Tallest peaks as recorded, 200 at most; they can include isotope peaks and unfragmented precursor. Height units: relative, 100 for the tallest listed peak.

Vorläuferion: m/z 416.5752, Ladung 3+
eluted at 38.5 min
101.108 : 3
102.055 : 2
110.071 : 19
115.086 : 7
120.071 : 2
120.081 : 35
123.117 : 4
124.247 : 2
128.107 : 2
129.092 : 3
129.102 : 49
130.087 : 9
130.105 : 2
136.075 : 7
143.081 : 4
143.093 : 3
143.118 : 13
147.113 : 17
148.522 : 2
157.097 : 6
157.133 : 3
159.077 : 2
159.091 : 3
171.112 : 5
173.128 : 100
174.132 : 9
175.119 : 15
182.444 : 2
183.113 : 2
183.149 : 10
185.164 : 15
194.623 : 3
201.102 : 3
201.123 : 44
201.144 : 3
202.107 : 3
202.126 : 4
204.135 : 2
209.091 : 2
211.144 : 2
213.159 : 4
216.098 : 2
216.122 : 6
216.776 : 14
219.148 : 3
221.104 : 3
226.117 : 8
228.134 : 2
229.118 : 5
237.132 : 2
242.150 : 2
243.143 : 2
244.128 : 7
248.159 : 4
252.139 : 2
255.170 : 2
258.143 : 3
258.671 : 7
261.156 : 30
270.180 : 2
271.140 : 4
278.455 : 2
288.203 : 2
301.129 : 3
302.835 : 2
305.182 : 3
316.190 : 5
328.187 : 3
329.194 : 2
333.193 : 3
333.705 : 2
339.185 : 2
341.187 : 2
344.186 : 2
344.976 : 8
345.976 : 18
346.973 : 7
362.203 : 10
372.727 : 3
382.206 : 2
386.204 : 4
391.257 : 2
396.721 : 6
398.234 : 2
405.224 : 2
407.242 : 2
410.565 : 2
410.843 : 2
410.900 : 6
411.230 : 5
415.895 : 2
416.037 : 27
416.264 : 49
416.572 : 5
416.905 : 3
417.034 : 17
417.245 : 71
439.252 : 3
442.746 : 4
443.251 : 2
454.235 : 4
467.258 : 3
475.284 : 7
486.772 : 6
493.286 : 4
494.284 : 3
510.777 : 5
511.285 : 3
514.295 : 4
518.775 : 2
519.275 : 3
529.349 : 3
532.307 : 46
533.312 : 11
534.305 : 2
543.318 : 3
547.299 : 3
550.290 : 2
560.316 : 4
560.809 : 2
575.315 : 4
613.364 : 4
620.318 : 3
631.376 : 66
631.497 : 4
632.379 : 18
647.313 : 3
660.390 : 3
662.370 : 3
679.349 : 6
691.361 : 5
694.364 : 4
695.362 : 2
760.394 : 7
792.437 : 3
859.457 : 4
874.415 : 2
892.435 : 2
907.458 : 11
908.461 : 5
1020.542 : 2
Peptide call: KVLDIFRDNK
Confidence: 0.99
Close rivals: none
PTMs: none | Molecular formula: C56H94N16O16 | Monoisotopic mass: 1246.7034 Da | Precursor error: +0.3 ppm | Share of listed intensity explained: 20% | Backbone bonds with an ion: 7 of 9 | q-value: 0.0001
What each peak is: [(147.113, "y1"), (261.156, "y2"), (679.349, "y5"), (792.437, "y6"), (396.721, "y6^2"), (907.458, "y7"), (454.235, "y7^2"), (1020.542, "y8"), (510.777, "y8^2"), (560.316, "y9^2"), (129.102, "y1-H2O"), (130.087, "y1-NH3"), (243.143, "y2-H2O"), (244.128, "y2-NH3"), (211.144, "b2-NH3"), (439.252, "b4-NH3"), (101.108, "a1"), (410.900, "prec-NH3^3"), (416.572, "prec^3"), (120.081, "imm(F)"), (130.105, "y1-H2O M+1"), (416.905, "prec^3 M+1"), (908.461, "y7 M+1")]
Probably co-isolated: SLVGLGGTK/2 at m/z 416.25, with b2 201.123, y2 248.159, y3 305.182, y4 362.203, y5 475.284, y6 532.307, y7 631.376

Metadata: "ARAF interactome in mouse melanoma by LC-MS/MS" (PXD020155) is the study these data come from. The sample under study is from Mus musculus. Experimental condition: strain: NRAS-mutated mouse melanoma cells; material: cultured melanoma cells; medium: HAM F-12 with 10% fetal bovine serum; extract: anti-ARAF immunoprecipitation, on-bead tryptic digest. Protease for the digest: trypsin. MS instrument: Q Exactive HF-X | fragmentation: HCD.